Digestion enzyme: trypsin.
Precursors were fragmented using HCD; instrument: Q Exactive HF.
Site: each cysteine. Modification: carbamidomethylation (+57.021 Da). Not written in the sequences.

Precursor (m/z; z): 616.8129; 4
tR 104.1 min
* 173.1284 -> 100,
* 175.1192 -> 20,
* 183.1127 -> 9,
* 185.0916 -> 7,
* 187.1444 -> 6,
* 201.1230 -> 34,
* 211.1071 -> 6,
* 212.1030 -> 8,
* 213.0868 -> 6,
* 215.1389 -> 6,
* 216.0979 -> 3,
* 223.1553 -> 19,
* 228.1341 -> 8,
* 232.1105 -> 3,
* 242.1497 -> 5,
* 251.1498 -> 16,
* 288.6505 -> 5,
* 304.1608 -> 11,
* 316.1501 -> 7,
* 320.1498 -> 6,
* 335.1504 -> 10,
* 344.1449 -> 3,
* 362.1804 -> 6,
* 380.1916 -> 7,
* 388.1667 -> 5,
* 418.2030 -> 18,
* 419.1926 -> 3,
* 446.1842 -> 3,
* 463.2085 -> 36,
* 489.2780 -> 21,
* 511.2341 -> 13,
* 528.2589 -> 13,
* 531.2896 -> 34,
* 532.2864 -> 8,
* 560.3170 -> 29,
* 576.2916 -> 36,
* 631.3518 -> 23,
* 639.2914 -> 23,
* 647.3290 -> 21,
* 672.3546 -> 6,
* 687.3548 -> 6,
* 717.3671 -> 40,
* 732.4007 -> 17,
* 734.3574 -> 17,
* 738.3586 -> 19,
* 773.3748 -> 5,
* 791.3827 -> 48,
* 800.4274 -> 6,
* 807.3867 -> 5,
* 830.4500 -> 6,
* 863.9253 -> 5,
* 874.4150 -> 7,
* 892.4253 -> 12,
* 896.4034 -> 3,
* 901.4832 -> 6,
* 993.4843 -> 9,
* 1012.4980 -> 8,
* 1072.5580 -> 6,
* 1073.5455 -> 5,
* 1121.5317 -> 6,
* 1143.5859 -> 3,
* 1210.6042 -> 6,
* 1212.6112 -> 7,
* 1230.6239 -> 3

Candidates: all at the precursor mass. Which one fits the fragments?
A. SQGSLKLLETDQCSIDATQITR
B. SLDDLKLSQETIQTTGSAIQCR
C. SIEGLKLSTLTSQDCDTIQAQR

B

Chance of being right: 99%
Identified fragments: y(1) at 175.1192 | y(2) at 335.1504 | y(3) at 463.2085 | y(3)²⁺ at 232.1105 | y(4) at 576.2916 | y(4)²⁺ at 288.6505 | y(5) at 647.3290 | y(6) at 734.3574 | y(7) at 791.3827 | y(8) at 892.4253 | y(9) at 993.4843 | y(10) at 1121.5317 | b(2) at 201.1230 | b(3) at 316.1501 | b(6) at 672.3546 | b(11) at 1230.6239 | y(3)-NH3 at 446.1842 | y(7)-H2O at 773.3748 | y(8)-H2O at 874.4150 | b(2)-H2O at 183.1127 | b(11)-H2O at 1212.6112 | a(2) at 173.1284 | int TI-CO at 187.1444 | int TI at 215.1389 | int SQ at 216.0979 | int IQ at 242.1497 | int LDD at 344.1449